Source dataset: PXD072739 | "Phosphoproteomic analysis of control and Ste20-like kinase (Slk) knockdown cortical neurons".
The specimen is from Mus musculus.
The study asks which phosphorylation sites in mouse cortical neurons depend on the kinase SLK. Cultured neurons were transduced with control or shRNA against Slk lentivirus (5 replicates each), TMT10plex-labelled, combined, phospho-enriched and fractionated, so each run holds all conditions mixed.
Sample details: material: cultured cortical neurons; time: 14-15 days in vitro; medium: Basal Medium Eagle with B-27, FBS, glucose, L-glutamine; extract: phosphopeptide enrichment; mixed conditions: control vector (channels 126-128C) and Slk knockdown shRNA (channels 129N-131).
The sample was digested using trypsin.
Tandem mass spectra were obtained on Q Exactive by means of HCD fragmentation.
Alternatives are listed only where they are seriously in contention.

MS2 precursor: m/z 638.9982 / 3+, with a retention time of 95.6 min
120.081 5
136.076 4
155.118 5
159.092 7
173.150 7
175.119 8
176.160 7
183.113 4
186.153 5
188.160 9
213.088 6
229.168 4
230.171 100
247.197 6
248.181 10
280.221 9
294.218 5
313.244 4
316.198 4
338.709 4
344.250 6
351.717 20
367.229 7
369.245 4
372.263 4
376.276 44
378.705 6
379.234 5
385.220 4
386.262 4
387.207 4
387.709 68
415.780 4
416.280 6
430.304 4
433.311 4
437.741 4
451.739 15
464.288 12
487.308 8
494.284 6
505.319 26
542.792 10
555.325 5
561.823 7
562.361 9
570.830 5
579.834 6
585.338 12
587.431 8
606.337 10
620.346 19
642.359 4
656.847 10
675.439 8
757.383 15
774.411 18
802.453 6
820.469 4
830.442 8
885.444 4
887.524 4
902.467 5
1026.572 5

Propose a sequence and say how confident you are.
(+229.16)-RWSDQLS(+79.97)LDEK(+229.16), 99%

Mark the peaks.
376.28: y_1
505.32: y_2
620.35: y_3
774.41: b_4
387.71: b_4²⁺
902.47: b_5
451.74: b_5²⁺
487.31: y_2-H2O
802.45: y_5-H3PO4
555.33: b_2-NH3
642.36: b_3-NH3
757.38: b_4-NH3
378.71: b_4-H2O²⁺
885.44: b_5-NH3
542.79: b_7-H3PO4²⁺
656.85: b_9-H3PO4²⁺
606.34: parent-H3PO4³⁺
159.09: imm. W
230.17: intact tag

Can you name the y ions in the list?
y1, y2 and y3.

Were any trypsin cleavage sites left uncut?
1, on the C-terminal side of R1.

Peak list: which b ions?
b4 and b5.

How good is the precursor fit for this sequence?
Error in ppm: +3.9 (calculated m/z 638.9957).